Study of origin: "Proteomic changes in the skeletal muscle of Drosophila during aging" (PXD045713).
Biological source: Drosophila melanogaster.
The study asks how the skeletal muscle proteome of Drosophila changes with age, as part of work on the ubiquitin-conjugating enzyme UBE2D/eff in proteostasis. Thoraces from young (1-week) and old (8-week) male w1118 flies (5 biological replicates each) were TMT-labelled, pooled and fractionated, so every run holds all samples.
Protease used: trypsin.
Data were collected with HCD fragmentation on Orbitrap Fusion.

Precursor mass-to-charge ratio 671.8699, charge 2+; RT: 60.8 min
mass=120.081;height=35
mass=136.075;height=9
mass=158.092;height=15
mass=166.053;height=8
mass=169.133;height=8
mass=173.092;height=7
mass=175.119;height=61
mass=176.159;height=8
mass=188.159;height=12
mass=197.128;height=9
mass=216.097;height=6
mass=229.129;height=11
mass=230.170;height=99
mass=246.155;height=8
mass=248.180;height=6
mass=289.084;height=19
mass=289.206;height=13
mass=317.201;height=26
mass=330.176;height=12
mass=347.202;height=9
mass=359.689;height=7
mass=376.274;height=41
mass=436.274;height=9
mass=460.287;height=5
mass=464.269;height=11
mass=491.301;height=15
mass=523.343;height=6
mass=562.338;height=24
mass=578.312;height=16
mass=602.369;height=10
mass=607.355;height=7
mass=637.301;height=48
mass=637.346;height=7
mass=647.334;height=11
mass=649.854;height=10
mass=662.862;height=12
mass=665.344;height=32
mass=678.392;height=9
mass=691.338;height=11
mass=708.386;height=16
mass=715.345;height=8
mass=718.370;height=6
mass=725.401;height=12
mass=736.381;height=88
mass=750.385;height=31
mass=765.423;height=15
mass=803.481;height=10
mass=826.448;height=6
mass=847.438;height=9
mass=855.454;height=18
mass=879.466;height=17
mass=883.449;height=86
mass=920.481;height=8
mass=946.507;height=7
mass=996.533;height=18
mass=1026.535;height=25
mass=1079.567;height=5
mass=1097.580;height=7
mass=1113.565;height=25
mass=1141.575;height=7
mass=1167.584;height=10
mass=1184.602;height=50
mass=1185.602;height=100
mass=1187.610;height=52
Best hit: [+229.1629]-SFNSAFITAR
Estimated confidence: very high
Other possibilities: none in contention
PTMs: a TMT 6/10/11-plex tag on the N-terminus | Molecular formula: C58[13C]4H96N15[15N]O17 | Monoisotopic mass: 1341.7244 Da | Precursor mass error: +0.6 ppm | Cleavages seen: 9 of 9 | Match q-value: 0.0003 | Observed mass: 1341.725 Da | Residues the ladder does not order: none
Identified fragments:
immonium F 120.08
y1-NH3 158.09
TA internal 173.09
y1 175.12
y2-NH3 229.13
tag ion 230.17
y2 246.16
a1 289.21
b1 317.20
y3-NH3 330.18
y3 347.20
a2 436.27
y4 460.29
b2 464.27
b3 578.31
y5 607.36
a4 637.35
b4-H2O 647.33
precursor-H2O^2+ 662.86
b4 665.34
y6 678.39
a5 708.39
b5-H2O 718.37
b5 736.38
y7 765.42
a6 855.45
y8 879.47
b6 883.45
b7 996.53
y9 1026.54
b8-H2O 1079.57
b8 1097.58